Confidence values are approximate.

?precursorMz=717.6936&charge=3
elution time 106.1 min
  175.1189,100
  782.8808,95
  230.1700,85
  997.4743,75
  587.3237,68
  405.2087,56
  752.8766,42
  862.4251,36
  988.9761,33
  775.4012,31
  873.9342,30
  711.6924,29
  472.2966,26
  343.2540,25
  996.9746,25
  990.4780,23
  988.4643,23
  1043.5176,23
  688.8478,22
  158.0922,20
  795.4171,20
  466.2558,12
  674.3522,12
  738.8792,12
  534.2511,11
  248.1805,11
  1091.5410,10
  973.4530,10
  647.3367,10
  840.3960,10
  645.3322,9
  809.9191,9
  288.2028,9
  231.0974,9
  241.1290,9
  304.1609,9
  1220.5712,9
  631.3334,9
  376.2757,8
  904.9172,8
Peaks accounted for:
175.1189 → y1
304.1609 → y2
405.2087 → y3
534.2511 → y4
647.3367 → y5
862.4251 → y7
990.4780 → y8
1091.5410 → y9
1220.5712 → y10
782.8808 → y13(2+)
840.3960 → y14(2+)
904.9172 → y15(2+)
343.2540 → b1
472.2966 → b2
587.3237 → b3
674.3522 → b4
775.4012 → b5
466.2558 → b6(2+)
645.3322 → b9(2+)
688.8478 → b10(2+)
752.8766 → b11(2+)
873.9342 → b13(2+)
988.9761 → b15(2+)
158.0922 → y1-17
973.4530 → y8-17
1043.5176 → b7-17
711.6924 → parent-18(3+)
231.0974 → internal-ET
230.1700 → intact tag
Assignment: [+229.1629]-LEDSTRETQSQLETER
Match confidence: very strong, 99%
Chemical formula: C84[13C]4H148N25[15N]O36 | Precursor mass error: -3.0 ppm | Backbone bonds with an ion: 15 of 15 | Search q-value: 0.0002 | Organism: Homo sapiens | Order taken from the database: none

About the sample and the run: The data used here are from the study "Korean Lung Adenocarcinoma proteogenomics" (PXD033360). Sample source (organism): Homo sapiens. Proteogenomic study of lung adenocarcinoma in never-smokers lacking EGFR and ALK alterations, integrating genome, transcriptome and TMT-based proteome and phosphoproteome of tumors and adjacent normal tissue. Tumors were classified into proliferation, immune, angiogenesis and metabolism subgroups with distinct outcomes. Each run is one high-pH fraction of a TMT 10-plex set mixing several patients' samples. Sample conditions: material: lung tissue; clinical group: never-smoker lung adenocarcinoma without EGFR or ALK alteration; extract: tryptic peptides, high-pH reversed-phase fraction, global proteome; fraction: 9. Proteins were cut into peptides with trypsin. Note that the data were acquired on Q Exactive with HCD fragmentation.